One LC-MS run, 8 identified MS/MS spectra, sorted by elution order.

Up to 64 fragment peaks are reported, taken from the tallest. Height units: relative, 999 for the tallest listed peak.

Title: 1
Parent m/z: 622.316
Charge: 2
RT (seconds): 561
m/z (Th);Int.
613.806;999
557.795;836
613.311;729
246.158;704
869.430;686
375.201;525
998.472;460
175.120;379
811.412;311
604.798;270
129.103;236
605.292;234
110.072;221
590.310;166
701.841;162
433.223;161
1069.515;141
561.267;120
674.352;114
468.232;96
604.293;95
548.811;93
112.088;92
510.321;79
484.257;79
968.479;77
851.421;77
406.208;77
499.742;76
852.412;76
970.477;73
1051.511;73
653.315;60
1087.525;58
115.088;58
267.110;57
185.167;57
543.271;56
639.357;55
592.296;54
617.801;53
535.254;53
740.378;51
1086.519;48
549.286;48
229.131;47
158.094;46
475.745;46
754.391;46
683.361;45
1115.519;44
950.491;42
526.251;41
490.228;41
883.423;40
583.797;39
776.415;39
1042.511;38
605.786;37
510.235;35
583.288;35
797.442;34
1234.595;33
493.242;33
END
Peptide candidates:
1. EFRHLADEAR	99%
Taxon: Acididesulfobacillus acetoxydans
Annotated peaks:
m/z 110.072: Imm-H
m/z 112.088: Imm-R-NH3
m/z 158.094: y1-NH3
m/z 175.120: y1
m/z 229.131: y2-NH3
m/z 246.158: y2
m/z 375.201: y3
m/z 406.208: y7^2
m/z 433.223: b3
m/z 475.745: y8-NH3^2
m/z 484.257: y8^2
m/z 490.228: y4
m/z 499.742: b8^2
m/z 526.251: b9-H2O^2
m/z 535.254: b9^2
m/z 549.286: y9-NH3^2
m/z 557.795: y9^2
m/z 561.267: y5
m/z 613.311: prec-H2O^2
m/z 613.806: prec-NH3^2
m/z 674.352: y6
m/z 683.361: b5
m/z 811.412: y7
m/z 851.421: b7-H2O
m/z 852.412: b7-NH3
m/z 869.430: b7
m/z 950.491: y8-NH3
m/z 970.477: a8
m/z 998.472: b8
m/z 1051.511: b9-H2O
m/z 1069.515: b9
Likely also present: VLKDHEPEHPAAEEEHEHVVR [z=4] - y4 510.321, y5 639.357, y6 776.415, y10 1234.595

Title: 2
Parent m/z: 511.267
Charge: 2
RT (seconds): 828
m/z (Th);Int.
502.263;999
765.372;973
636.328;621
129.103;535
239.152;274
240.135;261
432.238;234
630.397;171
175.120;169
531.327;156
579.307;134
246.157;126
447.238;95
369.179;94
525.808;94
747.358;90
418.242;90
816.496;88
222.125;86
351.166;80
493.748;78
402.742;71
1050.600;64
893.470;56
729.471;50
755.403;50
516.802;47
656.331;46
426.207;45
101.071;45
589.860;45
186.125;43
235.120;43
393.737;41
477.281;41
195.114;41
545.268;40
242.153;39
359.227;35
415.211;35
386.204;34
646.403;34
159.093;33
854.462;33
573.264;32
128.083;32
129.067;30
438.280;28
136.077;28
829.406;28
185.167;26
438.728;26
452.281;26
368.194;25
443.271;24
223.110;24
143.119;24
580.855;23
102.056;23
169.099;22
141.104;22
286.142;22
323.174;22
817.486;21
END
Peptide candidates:
1. QKEGFWAR	99%
Taxon: Acididesulfobacillus acetoxydans
Annotated peaks:
m/z 101.071: a1
m/z 102.056: Imm-E
m/z 159.093: Imm-W
m/z 175.120: y1
m/z 239.152: b2-H2O
m/z 240.135: b2-NH3
m/z 246.157: y2
m/z 368.194: b3-H2O
m/z 369.179: b3-NH3
m/z 386.204: b3
m/z 415.211: y3-NH3
m/z 432.238: y3
m/z 438.728: y7-NH3^2
m/z 447.238: y7^2
m/z 502.263: prec-H2O^2
m/z 573.264: b5-NH3
m/z 579.307: y4
m/z 636.328: y5
m/z 747.358: y6-H2O
m/z 765.372: y6
m/z 829.406: b7-H2O
m/z 893.470: y7
Likely also present: AGIIKPHSVVITAAR [z=3] - b2 129.067, b3 242.153, y4 418.242, y5 531.327, y6 630.397, y8 816.496

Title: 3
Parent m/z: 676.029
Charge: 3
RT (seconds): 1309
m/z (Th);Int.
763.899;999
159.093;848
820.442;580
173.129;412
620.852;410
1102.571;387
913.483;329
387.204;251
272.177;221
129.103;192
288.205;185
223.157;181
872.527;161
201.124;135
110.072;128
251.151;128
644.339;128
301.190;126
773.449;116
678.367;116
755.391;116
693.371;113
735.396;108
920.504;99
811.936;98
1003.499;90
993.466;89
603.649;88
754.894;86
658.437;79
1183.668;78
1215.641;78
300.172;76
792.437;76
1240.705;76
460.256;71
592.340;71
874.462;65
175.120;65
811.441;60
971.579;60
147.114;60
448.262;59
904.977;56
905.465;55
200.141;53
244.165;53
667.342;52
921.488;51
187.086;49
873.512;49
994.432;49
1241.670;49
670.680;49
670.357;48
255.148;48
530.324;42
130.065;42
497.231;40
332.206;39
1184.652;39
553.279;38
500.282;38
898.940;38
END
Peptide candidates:
1. SLWLGNDGPDVVDKTKGPK	99%
Taxon: Acididesulfobacillus acetoxydans
Annotated peaks:
m/z 129.103: y1-H2O
m/z 147.114: y1
m/z 159.093: Imm-W
m/z 173.129: a2
m/z 201.124: b2
m/z 244.165: y2
m/z 272.177: int(LW-CO)
m/z 300.172: int(LW)
m/z 301.190: y3
m/z 387.204: b3
m/z 500.282: b4
m/z 530.324: y5
m/z 592.340: y11^2
m/z 620.852: y12^2
m/z 658.437: y6
m/z 670.357: prec-NH3^3
m/z 678.367: y13^2
m/z 735.396: y14^2
m/z 754.894: y15-H2O^2
m/z 755.391: y15-NH3^2
m/z 763.899: y15^2
m/z 773.449: y7
m/z 811.441: y16-H2O^2
m/z 811.936: y16-NH3^2
m/z 820.442: y16^2
m/z 872.527: y8
m/z 904.977: y17-NH3^2
m/z 913.483: y17^2
m/z 971.579: y9
m/z 1183.668: y11
m/z 1240.705: y12
Likely also present: KTAATDGYNAIQVGFGEKR [z=3] - y1 175.120, y6 693.371, y7 792.437, y8 920.504, b10 993.466

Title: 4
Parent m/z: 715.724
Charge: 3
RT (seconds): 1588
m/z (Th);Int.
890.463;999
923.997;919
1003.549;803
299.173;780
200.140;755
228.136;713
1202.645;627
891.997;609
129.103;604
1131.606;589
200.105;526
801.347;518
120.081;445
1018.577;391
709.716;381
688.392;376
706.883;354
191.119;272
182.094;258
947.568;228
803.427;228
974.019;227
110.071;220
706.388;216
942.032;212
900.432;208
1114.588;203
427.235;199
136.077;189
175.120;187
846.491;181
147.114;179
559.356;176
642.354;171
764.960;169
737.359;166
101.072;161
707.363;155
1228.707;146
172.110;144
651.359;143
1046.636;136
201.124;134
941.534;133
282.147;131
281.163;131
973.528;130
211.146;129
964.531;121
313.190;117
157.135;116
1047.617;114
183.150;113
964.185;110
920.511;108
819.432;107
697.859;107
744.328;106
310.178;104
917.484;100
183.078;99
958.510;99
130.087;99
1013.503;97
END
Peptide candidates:
1. QAVPLLRADAPLVGTGM[+15.9949]EYK	90%
Taxon: Acididesulfobacillus acetoxydans
Annotated peaks:
m/z 101.072: a1
m/z 129.103: y1-H2O
m/z 130.087: y1-NH3
m/z 136.077: Imm-Y
m/z 147.114: y1
m/z 172.110: a2
m/z 182.094: b2-H2O
m/z 183.078: b2-NH3
m/z 200.105: b2
m/z 281.163: b3-H2O
m/z 282.147: b3-NH3
m/z 299.173: b3
m/z 310.178: y2
m/z 709.716: prec-H2O^3
m/z 744.328: y6
m/z 801.347: y7
m/z 891.997: y17-CH4SO^2
m/z 900.432: y8
m/z 923.997: y17^2
m/z 941.534: y18-CH4SO^2
m/z 942.032: y18-CH4SO^2 iso1
m/z 964.531: y18-H2O^2
m/z 973.528: y18^2
m/z 1013.503: y9
m/z 1018.577: b10-NH3
m/z 1228.707: b12-NH3
Likely also present: NLAQISDEGTLLR [z=2] - y1 175.120, b2 228.136, b4 427.235, y5 559.356, y7 803.427, y8 890.463, y9 1003.549, y10 1131.606, y11 1202.645

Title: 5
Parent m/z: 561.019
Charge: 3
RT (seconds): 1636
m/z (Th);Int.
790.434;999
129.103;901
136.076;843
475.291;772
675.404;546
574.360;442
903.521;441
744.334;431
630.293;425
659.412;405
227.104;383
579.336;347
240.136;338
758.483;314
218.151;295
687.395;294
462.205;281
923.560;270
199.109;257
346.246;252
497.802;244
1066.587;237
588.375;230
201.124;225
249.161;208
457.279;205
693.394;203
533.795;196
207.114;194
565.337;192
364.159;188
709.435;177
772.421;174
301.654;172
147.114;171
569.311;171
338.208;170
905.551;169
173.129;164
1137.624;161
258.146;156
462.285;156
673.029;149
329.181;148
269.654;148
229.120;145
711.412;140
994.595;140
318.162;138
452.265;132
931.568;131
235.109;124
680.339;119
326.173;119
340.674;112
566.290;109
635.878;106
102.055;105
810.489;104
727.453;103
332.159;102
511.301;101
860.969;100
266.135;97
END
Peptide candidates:
1. EVGTKVIPVVASVALAK	90%
Taxon: Acididesulfobacillus acetoxydans
Annotated peaks:
m/z 102.055: a1
m/z 129.103: y1-H2O
m/z 147.114: y1
m/z 201.124: a2
m/z 218.151: y2
m/z 229.120: b2
m/z 258.146: b5^2
m/z 462.285: b9^2
m/z 588.375: y6
m/z 659.412: y7
m/z 709.435: b7-H2O
m/z 758.483: y8
m/z 905.551: b9-H2O
m/z 923.560: b9

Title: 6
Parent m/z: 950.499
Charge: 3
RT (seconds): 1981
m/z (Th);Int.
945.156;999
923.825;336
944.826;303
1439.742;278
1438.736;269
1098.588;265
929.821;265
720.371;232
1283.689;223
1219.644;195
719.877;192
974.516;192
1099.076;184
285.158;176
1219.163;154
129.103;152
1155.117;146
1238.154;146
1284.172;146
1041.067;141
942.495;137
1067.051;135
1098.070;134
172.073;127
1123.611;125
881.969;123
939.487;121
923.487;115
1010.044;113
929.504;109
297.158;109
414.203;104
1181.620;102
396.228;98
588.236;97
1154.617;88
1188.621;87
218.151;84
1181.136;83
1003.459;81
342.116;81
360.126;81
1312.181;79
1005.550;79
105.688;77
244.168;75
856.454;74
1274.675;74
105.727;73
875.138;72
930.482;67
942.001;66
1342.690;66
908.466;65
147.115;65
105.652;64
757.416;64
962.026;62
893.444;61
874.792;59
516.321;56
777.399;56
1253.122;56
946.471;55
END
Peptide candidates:
1. NGLEQLDASLEKLPPLKYQGEYSTR	90%
Taxon: Acididesulfobacillus acetoxydans
Annotated peaks:
m/z 172.073: b2
m/z 285.158: b3
m/z 414.203: b4
m/z 719.877: y12^2
m/z 944.826: prec-NH3^3
m/z 945.156: prec-NH3^3 iso1
m/z 1003.459: y8
m/z 1005.550: b18^2
m/z 1098.070: b20^2
m/z 1154.617: y20^2
m/z 1155.117: y20^2 iso1
m/z 1274.675: y22-NH3^2
m/z 1438.736: y12
m/z 1439.742: y12 iso1

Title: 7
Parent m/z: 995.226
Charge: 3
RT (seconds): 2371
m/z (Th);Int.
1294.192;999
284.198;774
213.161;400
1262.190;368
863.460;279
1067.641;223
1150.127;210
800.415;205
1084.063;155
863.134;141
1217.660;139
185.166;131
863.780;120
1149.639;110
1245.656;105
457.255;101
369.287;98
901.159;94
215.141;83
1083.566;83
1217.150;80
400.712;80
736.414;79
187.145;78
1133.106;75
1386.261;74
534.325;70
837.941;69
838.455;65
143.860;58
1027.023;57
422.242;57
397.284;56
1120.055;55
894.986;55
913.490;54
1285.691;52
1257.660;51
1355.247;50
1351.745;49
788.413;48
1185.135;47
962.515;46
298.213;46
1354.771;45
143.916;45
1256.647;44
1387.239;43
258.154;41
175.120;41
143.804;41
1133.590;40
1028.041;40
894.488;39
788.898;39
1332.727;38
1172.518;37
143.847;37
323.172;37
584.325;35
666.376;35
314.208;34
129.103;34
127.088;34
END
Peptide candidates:
1. VLALPGPAVLEVRIPSDEDVLPM[+15.9949]VPGGAR	99%
Taxon: Acididesulfobacillus acetoxydans
Annotated peaks:
m/z 175.120: y1
m/z 185.166: a2
m/z 213.161: b2
m/z 284.198: b3
m/z 298.213: int(LAL)
m/z 323.172: int(PGPA)
m/z 369.287: a4
m/z 397.284: b4
m/z 400.712: y8^2
m/z 422.242: int(PGPAV)
m/z 457.255: y5
m/z 736.414: y8-CH4SO
m/z 800.415: y8
m/z 913.490: y9
m/z 962.515: y18^2
m/z 1027.023: y19^2
m/z 1083.566: y20^2
m/z 1084.063: y20^2 iso1
m/z 1133.106: y21^2
m/z 1217.150: y23^2
m/z 1217.660: y23^2 iso1
m/z 1245.656: y24^2
m/z 1256.647: y12
m/z 1257.660: y12 iso1
m/z 1262.190: y25-CH4SO^2
m/z 1285.691: y25-NH3^2
m/z 1294.192: y25^2
m/z 1332.727: b26-NH3^2
m/z 1386.261: y27^2

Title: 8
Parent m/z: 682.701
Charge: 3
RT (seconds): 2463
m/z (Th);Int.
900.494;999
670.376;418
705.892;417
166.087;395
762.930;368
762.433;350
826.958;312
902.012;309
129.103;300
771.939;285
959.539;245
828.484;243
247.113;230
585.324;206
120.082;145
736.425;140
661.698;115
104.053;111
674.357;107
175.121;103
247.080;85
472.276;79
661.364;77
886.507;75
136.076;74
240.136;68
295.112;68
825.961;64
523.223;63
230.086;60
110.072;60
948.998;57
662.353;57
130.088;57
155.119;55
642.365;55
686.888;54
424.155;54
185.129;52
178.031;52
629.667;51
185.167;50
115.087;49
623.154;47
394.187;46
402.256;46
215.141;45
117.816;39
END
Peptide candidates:
1. VM[+15.9949]FELAGIPEEVAREALR	90%
Taxon: Acididesulfobacillus acetoxydans
Annotated peaks:
m/z 104.053: Imm-M
m/z 120.082: Imm-F
m/z 175.121: y1
m/z 185.129: int(LA)
m/z 247.113: b2
m/z 295.112: int(M[+15.9949]F)
m/z 394.187: b3
m/z 424.155: int(M[+15.9949]FE)
m/z 472.276: y8^2
m/z 523.223: b4
m/z 585.324: y10^2
m/z 661.364: y12-H2O^2
m/z 670.376: y12^2
m/z 705.892: y13^2
m/z 762.433: y14^2
m/z 762.930: y14^2 iso1
m/z 826.958: y15^2
m/z 900.494: y16^2

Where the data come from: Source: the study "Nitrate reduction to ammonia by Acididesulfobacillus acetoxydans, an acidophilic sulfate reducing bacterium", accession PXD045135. The sample derives from Acididesulfobacillus acetoxydans. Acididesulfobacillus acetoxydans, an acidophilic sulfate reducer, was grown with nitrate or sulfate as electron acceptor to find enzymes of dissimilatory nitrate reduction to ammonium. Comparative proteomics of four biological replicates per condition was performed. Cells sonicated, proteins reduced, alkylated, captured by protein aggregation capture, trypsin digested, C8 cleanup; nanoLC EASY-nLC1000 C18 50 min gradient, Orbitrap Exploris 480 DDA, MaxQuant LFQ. Sample details: strain: DSM 29876; material: cells; medium: anoxic basal medium with glycerol and yeast extract; time: mid-exponential phase; treatment: sulfate as electron acceptor (20 mM sulfate). Digestion was done with trypsin. Instrument = Orbitrap Exploris 480; fragmentation = HCD.